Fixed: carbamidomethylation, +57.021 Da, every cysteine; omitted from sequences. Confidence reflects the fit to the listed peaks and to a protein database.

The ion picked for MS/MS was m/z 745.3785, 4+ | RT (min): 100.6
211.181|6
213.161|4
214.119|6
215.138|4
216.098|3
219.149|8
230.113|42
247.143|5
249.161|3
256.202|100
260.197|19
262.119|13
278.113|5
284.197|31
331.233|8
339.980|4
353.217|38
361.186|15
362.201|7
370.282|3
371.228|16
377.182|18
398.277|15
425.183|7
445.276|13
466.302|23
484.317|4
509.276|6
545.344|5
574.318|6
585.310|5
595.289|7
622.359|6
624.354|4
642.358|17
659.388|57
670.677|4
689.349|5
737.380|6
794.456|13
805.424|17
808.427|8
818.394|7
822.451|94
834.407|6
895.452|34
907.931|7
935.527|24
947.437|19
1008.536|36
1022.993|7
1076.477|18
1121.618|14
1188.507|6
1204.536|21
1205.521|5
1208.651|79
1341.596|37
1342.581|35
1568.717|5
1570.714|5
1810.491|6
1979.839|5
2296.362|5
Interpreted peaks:
m/z 260.197: y2 +LK
m/z 331.233: y3 +A
m/z 445.276: y4 +N
m/z 574.318: y5 +E
m/z 689.349: y6 +D
m/z 818.394: y7 +E
m/z 947.437: y8 +E
m/z 1076.477: y9 +E
m/z 1204.536: y10 +Q
m/z 1341.596: y11 +H
m/z 1568.717: y13 +NI
m/z 834.407: y14++ +V
m/z 907.931: y15++ +F
m/z 398.277: b4
m/z 545.344: b5 +F
m/z 659.388: b6 +N
m/z 822.451: b7 +Y
m/z 935.527: b8 +I
m/z 642.358: b6-NH3
m/z 805.424: b7-NH3
m/z 370.282: a4
m/z 794.456: a7
m/z 361.186: FVN internal
m/z 377.182: TQF internal
m/z 425.183: FNY internal
Rank 1: KVGIFNYITQFVNIHQEEEDENALK
Conf.: 0.99
Molecular formula: C134H204N34O43; Calculated mass: 2977.4822 Da; Precursor error: +0.9 ppm; Intensity explained: 43%; Cleavages seen: 18 of 24; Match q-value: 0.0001; Observed mass: 2977.485 Da; Order not shown by the fragments: K1-I4, T9-Q10, N13-I14, L24-K25

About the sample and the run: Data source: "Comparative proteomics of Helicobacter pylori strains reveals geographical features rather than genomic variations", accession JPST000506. Experimental condition: organism: Helicobacter pylori. Protease: trypsin.